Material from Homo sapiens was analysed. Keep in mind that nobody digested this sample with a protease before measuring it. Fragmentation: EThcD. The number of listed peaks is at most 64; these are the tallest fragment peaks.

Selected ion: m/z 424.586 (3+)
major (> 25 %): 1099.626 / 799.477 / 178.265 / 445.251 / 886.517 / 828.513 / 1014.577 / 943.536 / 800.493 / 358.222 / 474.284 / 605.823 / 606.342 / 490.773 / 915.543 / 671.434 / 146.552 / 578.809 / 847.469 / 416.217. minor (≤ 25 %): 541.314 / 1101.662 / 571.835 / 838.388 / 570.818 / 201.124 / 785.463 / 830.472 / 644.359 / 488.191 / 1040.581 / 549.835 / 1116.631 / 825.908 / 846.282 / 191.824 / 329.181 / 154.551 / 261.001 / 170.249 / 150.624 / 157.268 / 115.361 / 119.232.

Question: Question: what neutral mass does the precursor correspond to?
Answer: 1270.736 Da. Working: subtract the proton mass 1.00728 from the m/z, then multiply by 3.

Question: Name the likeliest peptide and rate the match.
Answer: RSPSLLQSGAKK
Confidence: almost certain

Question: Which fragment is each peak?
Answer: {"474.284": "z5", "828.513": "z8 +LLQ", "915.543": "z9 +S", "1099.626": "z11 +SP", "541.314": "b5", "358.222": "c3 +RSP", "445.251": "c4 +S", "671.434": "c6 +LL", "799.477": "c7 +Q", "886.517": "c8 +S", "943.536": "c9 +G", "1014.577": "c10 +A", "571.835": "c11(2+) +K", "490.773": "b10-17(2+)", "201.124": "int(SL)", "329.181": "int(LQS)"}